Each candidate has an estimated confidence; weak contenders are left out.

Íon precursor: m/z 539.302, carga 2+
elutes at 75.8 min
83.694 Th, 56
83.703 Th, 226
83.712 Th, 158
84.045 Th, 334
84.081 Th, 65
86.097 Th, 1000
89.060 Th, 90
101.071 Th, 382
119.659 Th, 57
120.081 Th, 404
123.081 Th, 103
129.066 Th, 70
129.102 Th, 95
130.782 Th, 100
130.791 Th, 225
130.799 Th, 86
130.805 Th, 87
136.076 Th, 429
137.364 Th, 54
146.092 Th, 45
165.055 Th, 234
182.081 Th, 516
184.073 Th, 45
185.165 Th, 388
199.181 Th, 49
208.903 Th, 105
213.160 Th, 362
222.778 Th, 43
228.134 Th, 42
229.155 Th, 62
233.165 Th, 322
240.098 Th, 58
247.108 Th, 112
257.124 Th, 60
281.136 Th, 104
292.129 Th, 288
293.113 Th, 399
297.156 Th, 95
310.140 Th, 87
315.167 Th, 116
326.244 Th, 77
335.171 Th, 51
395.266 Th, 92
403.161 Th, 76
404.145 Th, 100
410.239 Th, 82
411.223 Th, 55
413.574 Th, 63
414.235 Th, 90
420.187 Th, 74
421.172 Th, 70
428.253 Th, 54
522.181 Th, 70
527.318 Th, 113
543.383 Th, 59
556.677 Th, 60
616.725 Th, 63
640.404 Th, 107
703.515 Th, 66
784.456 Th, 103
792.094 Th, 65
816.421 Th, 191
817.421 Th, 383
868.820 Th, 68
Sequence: VLLNSLQQY [high]
Modified residues: none; Elemental formula: C49H80N12O15; Monoisotopic mass: 1076.5866 Da; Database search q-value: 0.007; Protein's organism: Homo sapiens; Neutral mass: 1076.589 Da; Order not fixed by the main ion series: V1-L2, N4-S5
Fragment assignments:
mz,ion
86.097,immonium L/I
182.081,y1
136.076,immonium Y
293.113,y2-17
185.165,a2
101.071,immonium Q
213.160,b2
84.045,immonium Q-17
292.129,y2-18
315.167,int(LNS)
527.318,b5
640.404,b6
297.156,int(LNS-18)
310.140,y2
326.244,b3
420.187,y3-18
421.172,y3-17
428.253,int(LLNS)

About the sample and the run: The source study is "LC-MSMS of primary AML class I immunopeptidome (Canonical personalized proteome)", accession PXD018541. This one is from Homo sapiens. Measurement was carried out with no protease digestion. The mass spectrometer used for acquisition was Q Exactive HF.